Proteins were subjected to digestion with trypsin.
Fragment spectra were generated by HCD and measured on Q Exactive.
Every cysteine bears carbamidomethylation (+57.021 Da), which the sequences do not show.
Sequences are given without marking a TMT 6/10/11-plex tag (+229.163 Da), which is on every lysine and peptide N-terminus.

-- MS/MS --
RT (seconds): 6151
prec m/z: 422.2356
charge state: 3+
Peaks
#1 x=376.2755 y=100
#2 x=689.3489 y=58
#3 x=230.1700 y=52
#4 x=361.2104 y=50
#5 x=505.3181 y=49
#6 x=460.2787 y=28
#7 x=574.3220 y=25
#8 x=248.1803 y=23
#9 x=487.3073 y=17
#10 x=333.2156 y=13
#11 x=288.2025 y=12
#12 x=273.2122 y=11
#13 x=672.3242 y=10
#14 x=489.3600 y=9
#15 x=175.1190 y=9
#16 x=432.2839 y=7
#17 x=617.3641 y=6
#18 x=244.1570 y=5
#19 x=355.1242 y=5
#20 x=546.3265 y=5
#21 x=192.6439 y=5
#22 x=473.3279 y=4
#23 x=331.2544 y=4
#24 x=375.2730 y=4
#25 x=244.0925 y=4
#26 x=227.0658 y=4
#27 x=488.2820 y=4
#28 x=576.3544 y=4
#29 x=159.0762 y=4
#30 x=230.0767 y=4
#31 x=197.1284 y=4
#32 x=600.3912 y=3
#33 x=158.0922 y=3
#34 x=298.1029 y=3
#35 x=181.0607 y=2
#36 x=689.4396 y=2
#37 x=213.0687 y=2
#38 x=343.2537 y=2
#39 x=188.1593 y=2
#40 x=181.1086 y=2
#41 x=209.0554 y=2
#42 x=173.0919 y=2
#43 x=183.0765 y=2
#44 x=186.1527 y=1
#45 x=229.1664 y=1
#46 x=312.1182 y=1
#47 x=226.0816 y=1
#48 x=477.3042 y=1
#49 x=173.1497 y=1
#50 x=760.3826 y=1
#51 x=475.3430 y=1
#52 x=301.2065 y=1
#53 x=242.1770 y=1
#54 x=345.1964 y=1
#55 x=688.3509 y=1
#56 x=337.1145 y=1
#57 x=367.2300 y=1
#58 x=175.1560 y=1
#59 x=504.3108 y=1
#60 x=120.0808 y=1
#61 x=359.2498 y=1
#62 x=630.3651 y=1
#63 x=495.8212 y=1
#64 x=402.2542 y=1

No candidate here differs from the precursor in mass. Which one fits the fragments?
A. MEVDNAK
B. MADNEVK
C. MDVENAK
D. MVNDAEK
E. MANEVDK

Answer D: MVNDAEK.

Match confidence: very strong, 99%
Peak assignments: {"y1": 376.2755, "b4": 689.3489, "cleaved tag": 230.1700, "b1": 361.2104, "y2": 505.3181, "b2": 460.2787, "b3": 574.3220, "y2-H2O": 487.3073, "a1": 333.2156, "b4-NH3": 672.3242, "a2": 432.2839, "y2-H2O^2": 244.1570, "a3": 546.3265, "y3": 576.3544, "int ND": 230.0767, "b5": 760.3826, "y1-NH3": 359.2498}